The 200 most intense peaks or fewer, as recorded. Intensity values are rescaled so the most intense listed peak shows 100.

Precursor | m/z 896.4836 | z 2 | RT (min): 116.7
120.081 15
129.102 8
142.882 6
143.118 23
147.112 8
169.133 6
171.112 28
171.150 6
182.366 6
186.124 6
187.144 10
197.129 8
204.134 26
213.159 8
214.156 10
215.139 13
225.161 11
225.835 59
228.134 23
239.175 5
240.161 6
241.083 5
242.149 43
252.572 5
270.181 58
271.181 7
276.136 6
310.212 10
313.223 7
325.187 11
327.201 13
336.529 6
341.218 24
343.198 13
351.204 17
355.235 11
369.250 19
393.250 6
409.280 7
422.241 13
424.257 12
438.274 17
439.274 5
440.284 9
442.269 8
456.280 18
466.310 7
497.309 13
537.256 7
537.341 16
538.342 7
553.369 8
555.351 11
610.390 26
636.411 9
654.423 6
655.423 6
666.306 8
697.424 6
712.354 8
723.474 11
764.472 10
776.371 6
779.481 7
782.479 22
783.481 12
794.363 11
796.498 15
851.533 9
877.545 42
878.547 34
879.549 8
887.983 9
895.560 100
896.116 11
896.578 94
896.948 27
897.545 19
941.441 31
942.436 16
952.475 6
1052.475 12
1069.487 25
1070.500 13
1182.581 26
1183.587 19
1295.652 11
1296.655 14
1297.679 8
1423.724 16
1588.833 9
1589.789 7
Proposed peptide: GLVVQLLQFQEDAFGK
Confidence: confident
Mods: none | Molecular formula: C83H130N20O24 | Theoretical neutral mass: 1790.9567 Da | Error: -2.3 ppm | Matched intensity: 45% | Cleavages seen: 14 of 15 | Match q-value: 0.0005 | From protein: SWI/SNF complex subunit SMARCC1 (SMARCC1, Q92922) | Protein's organism: Homo sapiens | Specificity: one end was not made by the enzyme
Ion assignments:
120.081  Imm-F
129.102  y_1-H2O
143.118  a_2
147.112  y_1
171.112  b_2
186.124  y_2-H2O
204.134  y_2
213.159  internal LV
214.156  internal QL-CO
228.134  internal VQ
242.149  internal QL
270.181  b_3
271.181  b_3 iso1
327.201  internal VVQ
341.218  internal VQL
351.204  y_3
355.235  internal QLL
369.250  b_4
422.241  y_4
440.284  internal LVVQ
497.309  b_5
537.256  y_5
610.390  b_6
666.306  y_6
712.354  y_12 2+
723.474  b_7
776.371  y_7-H2O
794.363  y_7
851.533  b_8
887.983  prec-NH3 2+
941.441  y_8
942.436  y_8 iso1
1052.475  y_9-NH3
1069.487  y_9
1182.581  y_10
1183.587  y_10 iso1
1295.652  y_11
1296.655  y_11 iso1
1423.724  y_12
1588.833  b_14

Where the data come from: The sample under study is from Homo sapiens. Conditions of this sample: strain: Expi293F; material: purified recombinant PBAF complex bound to acetylated nucleosome; treatment: DSS cross-linking with ADP-BeF3. Protease used: trypsin. Mass spectrometer Q Exactive, fragmentation HCD.